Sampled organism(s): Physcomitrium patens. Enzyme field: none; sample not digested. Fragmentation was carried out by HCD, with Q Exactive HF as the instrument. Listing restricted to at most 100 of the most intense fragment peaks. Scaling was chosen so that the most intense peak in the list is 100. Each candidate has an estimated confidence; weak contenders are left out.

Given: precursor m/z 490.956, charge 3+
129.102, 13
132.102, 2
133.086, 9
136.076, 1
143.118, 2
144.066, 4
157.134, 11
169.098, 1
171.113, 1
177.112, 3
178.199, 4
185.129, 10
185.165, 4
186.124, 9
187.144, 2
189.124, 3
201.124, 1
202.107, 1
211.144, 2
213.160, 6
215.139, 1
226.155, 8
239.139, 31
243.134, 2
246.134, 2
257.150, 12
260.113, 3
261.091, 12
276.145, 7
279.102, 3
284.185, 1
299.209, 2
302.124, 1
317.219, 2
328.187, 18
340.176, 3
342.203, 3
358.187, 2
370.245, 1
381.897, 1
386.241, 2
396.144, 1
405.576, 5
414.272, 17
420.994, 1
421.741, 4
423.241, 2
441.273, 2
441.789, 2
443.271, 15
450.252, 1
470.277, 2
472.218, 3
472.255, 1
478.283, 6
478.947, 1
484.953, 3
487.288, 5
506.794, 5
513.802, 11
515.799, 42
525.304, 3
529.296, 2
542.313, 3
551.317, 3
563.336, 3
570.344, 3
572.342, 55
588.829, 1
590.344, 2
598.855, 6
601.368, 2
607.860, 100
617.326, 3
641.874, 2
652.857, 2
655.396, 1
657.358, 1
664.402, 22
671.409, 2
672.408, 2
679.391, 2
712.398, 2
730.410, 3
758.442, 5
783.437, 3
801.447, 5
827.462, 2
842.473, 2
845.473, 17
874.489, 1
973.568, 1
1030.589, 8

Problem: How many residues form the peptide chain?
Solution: Peptide length = 14 residues.

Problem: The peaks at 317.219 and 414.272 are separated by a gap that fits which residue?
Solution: That is a gap of 97.053, so it matches proline (P) (residue mass 97.053).

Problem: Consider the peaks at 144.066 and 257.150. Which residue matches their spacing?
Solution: Here the gap is 113.084, a match for leucine or isoleucine (L/I) with its residue mass of 113.084.

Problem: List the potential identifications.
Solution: [Acetyl]-TIAIGKSSKEPKGL 99%

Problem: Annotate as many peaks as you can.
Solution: 607.860 -> y12++ | 572.342 -> y11++ | 515.799 -> y10++ | 239.139 -> b2-H2O+ | 664.402 -> y13++ | 328.187 -> b3+ | 414.272 -> y4+ | 845.473 -> y8+ | 443.271 -> y13+++ | 257.150 -> b2+ | 157.134 -> IA-CO internal | 185.129 -> IA internal | 186.124 -> GK internal | 226.155 -> PK internal | 1030.589 -> y10+ | 478.283 -> y9-H2O++ | 598.855 -> y12-H2O++ | 487.288 -> y9++ | 405.576 -> y12+++ | 758.442 -> y7+ | 506.794 -> y10-H2O++ | 144.066 -> b1+ | 563.336 -> y11-H2O++ | 189.124 -> y2+ | 484.953 -> prec-H2O+++ | 525.304 -> y5-H2O+ | 317.219 -> y3+ | 641.874 -> b12++ | 671.409 -> y6+ | 423.241 -> y8++ | 132.102 -> y1+ | 827.462 -> y8-H2O+ | 299.209 -> y3-H2O+ | 386.241 -> IGKS internal | 441.273 -> b4+ | 529.296 -> b10++ | 655.396 -> y13-H2O++ | 370.245 -> AIGK internal | 381.897 -> y11+++ | 171.113 -> y2-H2O+ | 973.568 -> y9+